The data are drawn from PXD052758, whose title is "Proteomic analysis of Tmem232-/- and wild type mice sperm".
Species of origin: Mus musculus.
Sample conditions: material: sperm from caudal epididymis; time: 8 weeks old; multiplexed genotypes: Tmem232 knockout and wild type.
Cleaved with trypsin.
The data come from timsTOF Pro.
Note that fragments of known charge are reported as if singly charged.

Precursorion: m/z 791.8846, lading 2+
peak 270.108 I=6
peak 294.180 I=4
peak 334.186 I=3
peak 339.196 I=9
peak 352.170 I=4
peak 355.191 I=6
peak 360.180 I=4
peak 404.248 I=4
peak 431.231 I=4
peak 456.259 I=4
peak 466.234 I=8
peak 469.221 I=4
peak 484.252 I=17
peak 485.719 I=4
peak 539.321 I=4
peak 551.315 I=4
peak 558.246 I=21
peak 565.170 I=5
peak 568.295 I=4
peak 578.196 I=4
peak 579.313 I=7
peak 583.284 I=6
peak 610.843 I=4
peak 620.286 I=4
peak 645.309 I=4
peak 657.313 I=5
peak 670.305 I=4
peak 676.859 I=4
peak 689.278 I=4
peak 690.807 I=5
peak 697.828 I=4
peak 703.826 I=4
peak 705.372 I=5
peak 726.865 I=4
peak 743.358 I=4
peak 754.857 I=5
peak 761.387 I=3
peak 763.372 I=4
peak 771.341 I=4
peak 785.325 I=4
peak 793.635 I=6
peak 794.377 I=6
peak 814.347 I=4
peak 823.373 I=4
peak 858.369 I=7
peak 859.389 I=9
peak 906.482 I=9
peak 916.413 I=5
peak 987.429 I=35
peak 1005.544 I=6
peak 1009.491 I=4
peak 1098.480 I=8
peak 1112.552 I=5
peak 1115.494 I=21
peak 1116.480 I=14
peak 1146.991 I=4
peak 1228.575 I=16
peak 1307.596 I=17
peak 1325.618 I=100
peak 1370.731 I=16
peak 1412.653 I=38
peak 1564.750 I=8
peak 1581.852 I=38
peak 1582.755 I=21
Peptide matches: {"GLSPLQEDC(+57.02)VATHR": "near certain"}
Error: -1.4 ppm
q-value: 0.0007
Organism: Mus musculus
Order not fixed by the main ion series: E7-D8, C9-R14
Fragment ions:
  355.191 b4
  558.246 y9++
  579.313 b6-NH3
  697.828 y12-H2O++
  743.358 y6
  754.857 y13-NH3++
  763.372 y13++
  823.373 b8-NH3
  987.429 y8
  1115.494 y9
  1228.575 y10
  1307.596 y11-H2O
  1325.618 y11
  1412.653 y12
  1582.755 prec